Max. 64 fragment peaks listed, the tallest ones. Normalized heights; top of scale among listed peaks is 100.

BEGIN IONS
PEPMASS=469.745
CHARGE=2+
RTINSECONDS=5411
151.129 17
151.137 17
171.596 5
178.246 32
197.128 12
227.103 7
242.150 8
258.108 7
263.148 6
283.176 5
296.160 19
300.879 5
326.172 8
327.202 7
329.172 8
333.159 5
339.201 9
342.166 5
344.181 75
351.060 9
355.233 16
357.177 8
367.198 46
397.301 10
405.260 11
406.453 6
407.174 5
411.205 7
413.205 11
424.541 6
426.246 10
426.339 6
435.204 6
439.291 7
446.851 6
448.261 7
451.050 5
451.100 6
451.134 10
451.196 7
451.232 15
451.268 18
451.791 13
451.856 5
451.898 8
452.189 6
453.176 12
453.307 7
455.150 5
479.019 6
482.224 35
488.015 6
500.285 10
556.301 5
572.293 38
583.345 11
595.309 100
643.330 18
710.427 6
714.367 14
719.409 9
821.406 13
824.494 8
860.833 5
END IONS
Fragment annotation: 344.181 is y3 +PEV, 572.293 is y5 +DI, 643.330 is y6 +A, 714.367 is y7 +A, 296.160 is b3 +(pyro)-QIA, 367.198 is b4 +A, 482.224 is b5 +D, 595.309 is b6 +I, 821.406 is b8 +PE, 326.172 is y3-18, 197.128 is a2, 339.201 is a4, 227.103 is internal PE, 258.108 is internal AAD
Putative IDs:
  (pyro)-QIAADIPEV (99%)
Mods: cyclisation to pyroglutamate on the N-terminus | Matched intensity: 48% | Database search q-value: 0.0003 | Precursor neutral mass: 937.475 Da | Order taken from the database: Q1-I2, P7-E8

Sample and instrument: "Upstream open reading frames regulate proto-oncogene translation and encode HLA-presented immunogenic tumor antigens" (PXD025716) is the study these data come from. The analysed material came from Homo sapiens. Sample conditions: material: CD34-enriched hematopoietic progenitor cells from mobilized blood; clinical group: benign (no hematological malignancy); extract: HLA class I peptides (W6/32 immunoaffinity); method: nano-LC-MS/MS, Orbitrap Fusion Lumos, CID, positive. There was no protease digestion in this experiment. Fragmentation type: CID.